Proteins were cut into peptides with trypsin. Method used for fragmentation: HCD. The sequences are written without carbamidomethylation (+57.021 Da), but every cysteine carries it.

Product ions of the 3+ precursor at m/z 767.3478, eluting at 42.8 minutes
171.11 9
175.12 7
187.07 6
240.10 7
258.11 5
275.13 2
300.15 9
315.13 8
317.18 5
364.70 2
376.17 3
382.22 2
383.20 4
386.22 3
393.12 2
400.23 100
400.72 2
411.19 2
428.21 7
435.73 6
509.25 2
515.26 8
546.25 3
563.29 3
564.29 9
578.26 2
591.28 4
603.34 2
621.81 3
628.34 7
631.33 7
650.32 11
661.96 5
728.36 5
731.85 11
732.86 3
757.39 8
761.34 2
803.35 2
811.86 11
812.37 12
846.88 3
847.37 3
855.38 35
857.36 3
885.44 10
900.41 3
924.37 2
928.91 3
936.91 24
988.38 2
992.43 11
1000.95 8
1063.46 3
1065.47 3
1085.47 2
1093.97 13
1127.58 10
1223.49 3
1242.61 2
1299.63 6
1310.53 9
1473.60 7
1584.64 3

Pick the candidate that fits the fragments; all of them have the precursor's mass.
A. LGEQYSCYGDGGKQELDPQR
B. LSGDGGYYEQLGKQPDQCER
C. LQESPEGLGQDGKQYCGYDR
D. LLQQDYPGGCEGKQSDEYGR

LGEQYSCYGDGGKQELDPQR, choice A. In terms of matched b and y ions, the counts are 24 for A, 3 for B, 3 for C and 3 for D.

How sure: 99%
Fragment annotation: 171.11 b2, 175.12 y1, 187.07 int. GE, 240.10 int. EQ-18, 258.11 int. EQ, 300.15 b3, 315.13 int. GEQ, 382.22 y3-18, 383.20 y3-17, 400.23 y3, 411.19 b4-17, 428.21 b4, 515.26 y4, 564.29 y10(2+), 591.28 b5, 621.81 y11(2+), 628.34 y5, 650.32 y12(2+), 731.85 y13(2+), 757.39 y6, 761.34 precursor-18(3+), 803.35 y14-17(2+), 811.86 y14(2+), 812.37 y14(2+) isotope, 855.38 y15(2+), 885.44 y7, 936.91 y16(2+), 992.43 y17-17(2+), 1000.95 y17(2+), 1063.46 b19(2+), 1065.47 y18(2+), 1085.47 y19-17(2+), 1093.97 y19(2+), 1127.58 y10, 1242.61 y11, 1299.63 y12